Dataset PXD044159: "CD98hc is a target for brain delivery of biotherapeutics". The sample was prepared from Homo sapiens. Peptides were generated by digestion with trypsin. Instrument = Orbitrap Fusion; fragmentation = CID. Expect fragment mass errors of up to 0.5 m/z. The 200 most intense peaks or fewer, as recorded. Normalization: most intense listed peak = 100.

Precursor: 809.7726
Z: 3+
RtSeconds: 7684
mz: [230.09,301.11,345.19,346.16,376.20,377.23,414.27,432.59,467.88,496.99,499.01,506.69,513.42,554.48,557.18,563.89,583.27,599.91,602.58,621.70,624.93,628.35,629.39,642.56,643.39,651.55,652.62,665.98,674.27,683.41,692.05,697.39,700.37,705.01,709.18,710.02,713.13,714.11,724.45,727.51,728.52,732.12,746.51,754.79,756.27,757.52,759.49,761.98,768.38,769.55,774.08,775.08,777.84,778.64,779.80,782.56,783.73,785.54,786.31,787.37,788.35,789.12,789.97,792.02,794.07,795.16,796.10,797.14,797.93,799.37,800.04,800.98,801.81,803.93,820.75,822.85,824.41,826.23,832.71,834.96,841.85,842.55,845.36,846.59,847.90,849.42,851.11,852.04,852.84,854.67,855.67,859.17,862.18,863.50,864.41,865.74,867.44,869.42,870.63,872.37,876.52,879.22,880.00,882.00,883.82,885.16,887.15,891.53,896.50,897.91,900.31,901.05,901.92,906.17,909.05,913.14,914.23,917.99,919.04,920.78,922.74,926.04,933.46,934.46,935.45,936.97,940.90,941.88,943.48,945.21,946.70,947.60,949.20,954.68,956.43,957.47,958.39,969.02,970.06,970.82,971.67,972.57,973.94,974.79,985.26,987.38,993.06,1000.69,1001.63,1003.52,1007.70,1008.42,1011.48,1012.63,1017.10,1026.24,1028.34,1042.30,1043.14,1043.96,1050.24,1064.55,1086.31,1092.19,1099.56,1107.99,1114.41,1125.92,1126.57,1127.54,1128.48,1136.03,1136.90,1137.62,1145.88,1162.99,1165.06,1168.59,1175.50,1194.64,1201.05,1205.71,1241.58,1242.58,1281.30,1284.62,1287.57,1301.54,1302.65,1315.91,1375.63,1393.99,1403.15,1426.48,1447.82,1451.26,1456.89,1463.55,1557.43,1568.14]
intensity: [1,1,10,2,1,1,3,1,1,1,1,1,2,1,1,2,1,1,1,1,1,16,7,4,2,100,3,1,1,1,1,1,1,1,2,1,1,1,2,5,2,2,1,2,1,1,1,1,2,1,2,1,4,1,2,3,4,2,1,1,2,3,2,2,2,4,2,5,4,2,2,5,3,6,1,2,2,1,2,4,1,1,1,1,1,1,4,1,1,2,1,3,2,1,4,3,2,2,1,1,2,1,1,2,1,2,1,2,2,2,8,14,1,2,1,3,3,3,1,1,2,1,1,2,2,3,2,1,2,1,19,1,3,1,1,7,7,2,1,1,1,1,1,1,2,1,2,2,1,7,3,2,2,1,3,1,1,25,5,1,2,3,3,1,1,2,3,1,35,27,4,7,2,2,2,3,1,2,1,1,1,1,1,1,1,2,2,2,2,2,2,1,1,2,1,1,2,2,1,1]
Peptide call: (tmt)-AIVDVHFDPTTAFRAPDVAR, high, 99%
Monoisotopic mass: 2426.2909 Da
Intensity explained: 39%
Backbone bonds with an ion: 5 of 19
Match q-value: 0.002
Protein match: Agrin (AGRN, O00468)
Position in protein: 1202-1221
Observed mass: 2426.296 Da
Stretches of unproven order: A1-I2, V3-V5, F7-D8, P9-D17, V18-R20
Annotated peaks:
345.19	y3
414.27	b2
563.89	b8^2+
628.35	y6 or b4
651.55	y12^2+
727.51	b5
728.52	b5 M+1
782.56	y14^2+
851.11	y15^2+
864.41	b6
1007.70	y18^2+
1042.30	b17^2+
1126.57	b8
1127.54	b8 M+1
1284.62	y12-NH3